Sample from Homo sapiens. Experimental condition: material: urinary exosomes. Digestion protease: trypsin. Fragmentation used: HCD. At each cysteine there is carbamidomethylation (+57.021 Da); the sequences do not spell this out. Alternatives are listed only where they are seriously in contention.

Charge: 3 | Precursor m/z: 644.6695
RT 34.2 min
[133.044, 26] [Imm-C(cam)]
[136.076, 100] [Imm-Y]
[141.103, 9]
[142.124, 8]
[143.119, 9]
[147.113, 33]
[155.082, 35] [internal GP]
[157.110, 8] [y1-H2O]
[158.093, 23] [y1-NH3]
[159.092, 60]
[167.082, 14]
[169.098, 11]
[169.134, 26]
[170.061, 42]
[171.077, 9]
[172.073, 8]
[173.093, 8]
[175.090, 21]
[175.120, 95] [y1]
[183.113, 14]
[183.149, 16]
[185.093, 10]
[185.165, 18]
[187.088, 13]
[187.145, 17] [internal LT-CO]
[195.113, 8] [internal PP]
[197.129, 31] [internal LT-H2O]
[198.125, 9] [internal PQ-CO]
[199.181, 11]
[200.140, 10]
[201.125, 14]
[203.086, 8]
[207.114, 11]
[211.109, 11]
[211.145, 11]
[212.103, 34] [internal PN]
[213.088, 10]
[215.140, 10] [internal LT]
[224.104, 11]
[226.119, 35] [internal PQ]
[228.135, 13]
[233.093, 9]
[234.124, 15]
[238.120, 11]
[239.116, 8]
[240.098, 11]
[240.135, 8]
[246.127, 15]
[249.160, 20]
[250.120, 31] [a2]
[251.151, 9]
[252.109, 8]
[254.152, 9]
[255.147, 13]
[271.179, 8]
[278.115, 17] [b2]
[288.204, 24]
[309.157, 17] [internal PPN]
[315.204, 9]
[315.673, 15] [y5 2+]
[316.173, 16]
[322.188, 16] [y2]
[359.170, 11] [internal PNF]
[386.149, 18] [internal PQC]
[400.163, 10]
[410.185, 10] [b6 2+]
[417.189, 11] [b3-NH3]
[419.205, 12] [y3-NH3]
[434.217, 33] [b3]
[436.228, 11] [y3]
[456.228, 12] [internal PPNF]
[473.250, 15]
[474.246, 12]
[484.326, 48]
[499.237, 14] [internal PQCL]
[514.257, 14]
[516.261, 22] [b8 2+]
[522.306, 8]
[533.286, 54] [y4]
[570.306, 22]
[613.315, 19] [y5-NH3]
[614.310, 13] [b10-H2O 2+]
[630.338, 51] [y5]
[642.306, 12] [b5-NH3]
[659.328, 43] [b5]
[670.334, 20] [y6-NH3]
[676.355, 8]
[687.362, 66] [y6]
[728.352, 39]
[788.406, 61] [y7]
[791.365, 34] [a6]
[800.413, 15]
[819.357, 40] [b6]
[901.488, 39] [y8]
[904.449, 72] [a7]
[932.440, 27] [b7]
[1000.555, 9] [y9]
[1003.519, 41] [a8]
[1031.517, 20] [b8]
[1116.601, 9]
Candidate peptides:
1) NYRPQCLVLTGPPNFR (high)
PTMs: only the fixed ones
Chemical formula: C86H134N26O23S
Calculated monoisotopic mass: 1930.9836 Da
Precursor mass error: +1.6 ppm
Explained intensity: 61%
Backbone bonds with an ion: 13 of 15
Protein: Solute carrier family 12 member 3 (SLC12A3, P55017)
Precursor neutral mass: 1930.987 Da
Order not fixed by the main ion series: N1-Y2, P4-Q5